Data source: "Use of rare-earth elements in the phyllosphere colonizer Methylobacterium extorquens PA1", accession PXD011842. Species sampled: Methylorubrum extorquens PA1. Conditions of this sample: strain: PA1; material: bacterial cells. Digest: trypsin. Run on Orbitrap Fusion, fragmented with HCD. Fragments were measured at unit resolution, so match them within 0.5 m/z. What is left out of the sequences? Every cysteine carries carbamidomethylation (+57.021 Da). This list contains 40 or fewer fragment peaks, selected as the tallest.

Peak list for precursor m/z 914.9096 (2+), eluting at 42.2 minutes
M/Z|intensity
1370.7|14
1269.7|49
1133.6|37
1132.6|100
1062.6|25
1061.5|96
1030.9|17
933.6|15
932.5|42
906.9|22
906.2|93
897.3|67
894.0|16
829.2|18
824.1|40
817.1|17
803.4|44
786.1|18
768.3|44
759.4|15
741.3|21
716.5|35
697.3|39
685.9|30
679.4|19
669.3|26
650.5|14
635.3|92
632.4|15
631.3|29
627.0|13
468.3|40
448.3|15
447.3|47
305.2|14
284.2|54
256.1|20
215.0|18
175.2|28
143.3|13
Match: (pyro)-QAFETHAEESANQVER
Conf.: 0.99
Close rivals: none
Molecular formula: C76H113N23O30
Calculated monoisotopic mass: 1827.8024 Da
Mass error: +1.2 ppm
Cleavages seen: 9 of 15
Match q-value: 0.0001
Peaks accounted for: 1132.6 [y10] | 1061.5 [y9] | 906.2 [precursor-18^2] | 635.3 [y11^2] | 897.3 [b8] | 1269.7 [y11] | 768.3 [b7] | 803.4 [y7] | 932.5 [y8] | 824.1 [y14^2] | 697.3 [b6] | 1133.6 [y10 iso1] | 716.5 [y6] | 685.9 [y12^2] | 175.2 [y1] | 669.3 [a6] | 1062.6 [y9 iso1] | 741.3 [y13-18^2] | 679.4 [b6-18] | 933.6 [y8 iso1] | 1370.7 [y12]